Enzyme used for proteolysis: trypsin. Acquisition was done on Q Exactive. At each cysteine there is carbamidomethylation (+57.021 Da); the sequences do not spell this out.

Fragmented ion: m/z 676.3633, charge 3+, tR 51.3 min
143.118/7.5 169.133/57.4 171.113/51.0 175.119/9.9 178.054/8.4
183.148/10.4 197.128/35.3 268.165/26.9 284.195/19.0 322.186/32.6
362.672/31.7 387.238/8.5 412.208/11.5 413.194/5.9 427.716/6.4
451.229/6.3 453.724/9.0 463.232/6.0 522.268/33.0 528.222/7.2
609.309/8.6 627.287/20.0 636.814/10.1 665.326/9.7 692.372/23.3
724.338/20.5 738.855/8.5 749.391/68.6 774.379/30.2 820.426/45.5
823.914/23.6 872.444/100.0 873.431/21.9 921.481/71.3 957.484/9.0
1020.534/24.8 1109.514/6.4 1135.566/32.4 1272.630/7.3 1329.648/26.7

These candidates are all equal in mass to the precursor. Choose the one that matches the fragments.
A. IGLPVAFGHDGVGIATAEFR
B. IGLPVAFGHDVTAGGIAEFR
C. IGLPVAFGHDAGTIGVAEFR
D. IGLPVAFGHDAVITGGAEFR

B - IGLPVAFGHDVTAGGIAEFR.

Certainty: 99%
Annotated peaks: a2 = 143.118, int(PV-CO) = 169.133, b2 = 171.113, y1 = 175.119, int(PV) = 197.128, int(GLP) = 268.165, b3 = 284.195, y2 = 322.186, int(AFGH) = 413.194, y3 = 451.229, y4 = 522.268, int(PVAFGH) = 609.309, y12++ = 636.814, y13++ = 665.326, y6 = 692.372, y14++ = 738.855, y7 = 749.391, y15++ = 774.379, y8 = 820.426, y16++ = 823.914, y17++ = 872.444, y9 = 921.481, y19++ = 957.484, y10 = 1020.534, y11 = 1135.566, y12 = 1272.630, y13 = 1329.648